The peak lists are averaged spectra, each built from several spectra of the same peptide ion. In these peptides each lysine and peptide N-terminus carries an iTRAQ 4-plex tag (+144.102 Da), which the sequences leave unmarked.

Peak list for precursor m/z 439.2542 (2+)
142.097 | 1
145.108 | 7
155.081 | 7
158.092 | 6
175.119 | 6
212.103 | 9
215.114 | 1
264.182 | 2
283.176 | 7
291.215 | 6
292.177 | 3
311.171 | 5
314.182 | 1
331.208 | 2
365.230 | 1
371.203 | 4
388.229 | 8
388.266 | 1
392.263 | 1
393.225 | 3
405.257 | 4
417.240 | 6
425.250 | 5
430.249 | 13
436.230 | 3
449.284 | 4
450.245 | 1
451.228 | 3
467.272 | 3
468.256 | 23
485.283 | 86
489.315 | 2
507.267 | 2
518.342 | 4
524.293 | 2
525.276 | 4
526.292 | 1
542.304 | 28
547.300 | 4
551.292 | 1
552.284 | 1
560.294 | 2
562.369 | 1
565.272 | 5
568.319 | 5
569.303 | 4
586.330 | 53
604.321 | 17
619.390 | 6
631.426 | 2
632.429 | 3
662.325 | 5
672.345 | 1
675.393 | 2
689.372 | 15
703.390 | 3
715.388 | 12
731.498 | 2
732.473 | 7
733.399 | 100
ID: FTPGGVR
Probability correct: 99%
Modified residues: only the fixed ones
Chemical formula: C37[13C]3H64N11[15N]O10
Protein: Putative amino acid transporter AAT1 (AAT1, C6KTD0)
Species: Plasmodium falciparum
Ion assignments:
m/z 145.108: intact tag
m/z 155.081: internal-PG
m/z 158.092: y(1)-NH3
m/z 175.119: y(1)
m/z 212.103: internal-PGG
m/z 264.182: a(1)
m/z 292.177: b(1)
m/z 311.171: internal-PGGV
m/z 314.182: y(3)-NH3
m/z 331.208: y(3)
m/z 365.230: a(2)
m/z 371.203: y(4)-NH3
m/z 388.229: y(4)
m/z 393.225: b(2)
m/z 430.249: p-H2O²⁺
m/z 468.256: y(5)-NH3
m/z 485.283: y(5)
m/z 547.300: b(4)
m/z 568.319: y(6)-H2O
m/z 569.303: y(6)-NH3
m/z 586.330: y(6)
m/z 604.321: b(5)
m/z 675.393: a(6)
m/z 703.390: b(6)

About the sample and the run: The sample was prepared from Plasmodium falciparum. The technique used to fragment the peptides was HCD.